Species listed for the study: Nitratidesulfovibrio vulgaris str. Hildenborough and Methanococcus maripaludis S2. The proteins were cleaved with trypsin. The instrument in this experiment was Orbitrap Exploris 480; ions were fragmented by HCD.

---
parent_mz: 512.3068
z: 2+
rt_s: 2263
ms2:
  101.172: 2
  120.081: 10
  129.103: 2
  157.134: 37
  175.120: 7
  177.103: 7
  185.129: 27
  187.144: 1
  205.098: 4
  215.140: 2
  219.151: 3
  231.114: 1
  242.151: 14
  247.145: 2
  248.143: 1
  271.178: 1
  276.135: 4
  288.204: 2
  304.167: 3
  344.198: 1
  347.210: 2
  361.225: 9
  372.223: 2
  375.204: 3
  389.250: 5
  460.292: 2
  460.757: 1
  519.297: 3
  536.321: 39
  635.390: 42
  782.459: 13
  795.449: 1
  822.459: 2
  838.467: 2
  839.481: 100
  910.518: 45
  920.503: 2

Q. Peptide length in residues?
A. Its length is 9 residues.

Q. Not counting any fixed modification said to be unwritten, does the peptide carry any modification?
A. Negative.

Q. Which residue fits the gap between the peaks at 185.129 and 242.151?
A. Delta = 57.022; match: glycine (G) (residue mass 57.021).

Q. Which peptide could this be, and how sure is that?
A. LAGFVFTLR, 99%

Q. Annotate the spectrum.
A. y_7 = 839.481 | y_8 = 910.518 | y_5 = 635.390 | y_4 = 536.321 | a_2 = 157.134 | b_2 = 185.129 | b_3 = 242.151 | y_6 = 782.459 | immonium F = 120.081 | y_1 = 175.120 | int(GF-28) = 177.103 | y_3 = 389.250 | int(AGF) = 276.135 | int(GF) = 205.098 | int(AGFV) = 375.204 | int(GFV) = 304.167 | y_4-17 = 519.297 | int(FV-28) = 219.151 | y_2 = 288.204 | y_7-17 = 822.459 | y_3-17 = 372.223 | int(TL) = 215.140 | int(FV) = 247.145 | y_2-17 = 271.178 | int(TL-28) = 187.144

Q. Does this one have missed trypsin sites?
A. There are none.

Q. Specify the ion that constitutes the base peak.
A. m/z 839.481 is identified as y_7, representing the last 7 residues (GFVFTLR), charge 1+.

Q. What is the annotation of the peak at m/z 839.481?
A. At m/z 839.481 the ion is y_7, which denotes the last 7 residues (GFVFTLR), charge 1+.